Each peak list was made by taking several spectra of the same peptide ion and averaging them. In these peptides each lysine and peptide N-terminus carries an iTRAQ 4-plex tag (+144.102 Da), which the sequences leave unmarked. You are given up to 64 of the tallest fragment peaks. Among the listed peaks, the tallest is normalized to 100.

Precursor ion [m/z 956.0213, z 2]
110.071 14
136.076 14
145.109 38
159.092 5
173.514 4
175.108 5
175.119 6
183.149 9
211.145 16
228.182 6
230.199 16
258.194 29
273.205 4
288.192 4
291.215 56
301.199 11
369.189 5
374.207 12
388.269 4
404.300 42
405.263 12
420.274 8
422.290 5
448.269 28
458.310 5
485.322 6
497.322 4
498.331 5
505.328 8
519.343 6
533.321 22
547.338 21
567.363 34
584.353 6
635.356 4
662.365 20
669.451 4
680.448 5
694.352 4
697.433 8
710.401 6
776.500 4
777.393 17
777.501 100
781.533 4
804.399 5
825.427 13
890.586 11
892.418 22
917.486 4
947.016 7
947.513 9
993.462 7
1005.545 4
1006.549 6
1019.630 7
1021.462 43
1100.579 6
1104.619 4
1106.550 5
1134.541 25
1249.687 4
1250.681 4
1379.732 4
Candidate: LFQEDDEIPLYLK - 99%
Molecular formula: C84[13C]6H139N17[15N]2O26; Theoretical neutral mass: 1910.0281 Da; Share of listed intensity explained: 72%; Stretches of unproven order: none
Annotation:
110.071 14 n/a
136.076 14 immonium Y
145.109 38 intact tag
159.092 5 n/a
173.514 4 n/a
175.108 5 n/a
175.119 6 n/a
183.149 9 int(IP-CO)
211.145 16 int(IP)
228.182 6 n/a
230.199 16 a1
258.194 29 b1
273.205 4 y1-H2O
288.192 4 n/a
291.215 56 y1
301.199 11 n/a
369.189 5 n/a
374.207 12 int(PLY)
388.269 4 n/a
404.300 42 y2
405.263 12 b2
420.274 8 n/a
422.290 5 n/a
448.269 28 n/a
458.310 5 n/a
485.322 6 n/a
497.322 4 n/a
498.331 5 n/a
505.328 8 a3
519.343 6 n/a
533.321 22 b3
547.338 21 n/a
567.363 34 y3
584.353 6 n/a
635.356 4 n/a
662.365 20 b4
669.451 4 n/a
680.448 5 y4
694.352 4 n/a
697.433 8 n/a
710.401 6 n/a
776.500 4 n/a
777.393 17 b5
777.501 100 y5
781.533 4 n/a
804.399 5 n/a
825.427 13 n/a
890.586 11 y6
892.418 22 b6
917.486 4 n/a
947.016 7 parent-H2O++
947.513 9 parent-NH3++
993.462 7 a7
1005.545 4 n/a
1006.549 6 n/a
1019.630 7 y7
1021.462 43 b7
1100.579 6 n/a
1104.619 4 n/a
1106.550 5 a8
1134.541 25 b8
1249.687 4 y9
1250.681 4 y9 M+1
1379.732 4 n/a

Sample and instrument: The sample under study is from Plasmodium falciparum. Precursors were fragmented using HCD.